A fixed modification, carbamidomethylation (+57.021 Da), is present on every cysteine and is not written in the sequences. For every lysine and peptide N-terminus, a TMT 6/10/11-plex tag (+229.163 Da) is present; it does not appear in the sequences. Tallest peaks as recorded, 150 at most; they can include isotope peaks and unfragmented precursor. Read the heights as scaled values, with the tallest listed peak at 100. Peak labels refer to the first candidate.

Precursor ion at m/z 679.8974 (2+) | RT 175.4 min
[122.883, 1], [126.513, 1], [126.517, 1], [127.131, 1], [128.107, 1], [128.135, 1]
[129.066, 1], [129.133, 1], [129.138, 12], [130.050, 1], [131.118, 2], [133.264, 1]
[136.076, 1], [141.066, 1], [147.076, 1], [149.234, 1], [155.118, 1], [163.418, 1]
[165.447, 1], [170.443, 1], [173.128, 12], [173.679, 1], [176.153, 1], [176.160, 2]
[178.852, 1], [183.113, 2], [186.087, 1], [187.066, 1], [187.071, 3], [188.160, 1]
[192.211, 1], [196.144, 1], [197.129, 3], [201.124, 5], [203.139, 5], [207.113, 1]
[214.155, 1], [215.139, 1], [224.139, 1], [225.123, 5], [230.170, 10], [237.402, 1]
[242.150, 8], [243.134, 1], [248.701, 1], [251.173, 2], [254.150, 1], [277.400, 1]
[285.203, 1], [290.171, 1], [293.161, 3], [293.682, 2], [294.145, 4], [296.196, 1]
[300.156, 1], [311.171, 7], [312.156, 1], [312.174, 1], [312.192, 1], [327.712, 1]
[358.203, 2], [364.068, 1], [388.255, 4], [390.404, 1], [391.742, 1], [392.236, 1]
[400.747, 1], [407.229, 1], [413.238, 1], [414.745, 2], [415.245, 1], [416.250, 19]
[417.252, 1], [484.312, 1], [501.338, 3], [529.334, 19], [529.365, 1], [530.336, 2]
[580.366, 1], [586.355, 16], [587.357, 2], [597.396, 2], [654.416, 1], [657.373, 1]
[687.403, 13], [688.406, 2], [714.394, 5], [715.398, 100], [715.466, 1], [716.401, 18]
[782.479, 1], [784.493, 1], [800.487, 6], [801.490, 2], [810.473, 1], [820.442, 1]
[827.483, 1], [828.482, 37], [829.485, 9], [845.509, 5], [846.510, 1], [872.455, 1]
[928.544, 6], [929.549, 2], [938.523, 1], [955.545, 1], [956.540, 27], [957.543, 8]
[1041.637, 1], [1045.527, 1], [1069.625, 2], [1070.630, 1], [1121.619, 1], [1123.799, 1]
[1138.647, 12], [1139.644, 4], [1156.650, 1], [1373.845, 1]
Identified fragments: 203.139 y2; 290.171 y3; 416.250 b1; 529.334 b2; 586.355 b3; 715.398 b4; 828.482 b5; 956.540 b6; 1069.625 b7; 1156.650 b8; 810.473 b5-H2O; 938.523 b6-H2O; 1138.647 b8-H2O; 388.255 a1; 501.338 a2; 687.403 a4; 800.487 a5; 928.544 a6; 1041.637 a7; 173.128 internal LS-CO; 183.113 internal LS-H2O; 187.071 internal GE; 201.124 internal LS; 214.155 internal LQ-CO; 215.139 internal EL-CO; 225.123 internal EL-H2O; 242.150 internal LQ; 243.134 internal EL; 300.156 internal IGE; 413.238 internal IGEL; 230.170 intact tag; 127.131 reporter ion; 128.135 reporter ion; 129.133 reporter ion; 129.138 reporter ion; 417.252 b1 M+1; 530.336 b2 M+1; 587.357 b3 M+1; 688.406 a4 M+1; 716.401 b4 M+1; 801.490 a5 M+1; 829.485 b5 M+1; 929.549 a6 M+1; 957.543 b6 M+1; 1070.630 b7 M+1; 1139.644 b8-H2O M+1
Assignment: WIGELQLSIA
Probability: 0.99
Modified residues: only the fixed ones
Error: -0.4 ppm
Matched intensity: 85%
Cleavages seen: 8 of 9
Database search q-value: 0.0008
Source protein: Calcium-activated chloride channel regulator 1 (CLCA1, A8K7I4)
Measured neutral mass: 1357.780 Da
Stretches of unproven order: I9-A10

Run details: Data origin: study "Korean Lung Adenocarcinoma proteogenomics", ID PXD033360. The sample under study is from Homo sapiens. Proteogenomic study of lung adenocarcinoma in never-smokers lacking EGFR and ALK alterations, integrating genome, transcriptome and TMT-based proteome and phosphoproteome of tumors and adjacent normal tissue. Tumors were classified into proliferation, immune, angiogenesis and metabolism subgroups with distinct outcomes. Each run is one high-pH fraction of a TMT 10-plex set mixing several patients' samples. Experimental condition: material: lung tissue; clinical group: never-smoker lung adenocarcinoma without EGFR or ALK alteration; extract: tryptic peptides, high-pH reversed-phase fraction, global proteome; fraction: 10. The sample was digested using trypsin. Peptides were fragmented with HCD and the spectra were recorded on Q Exactive.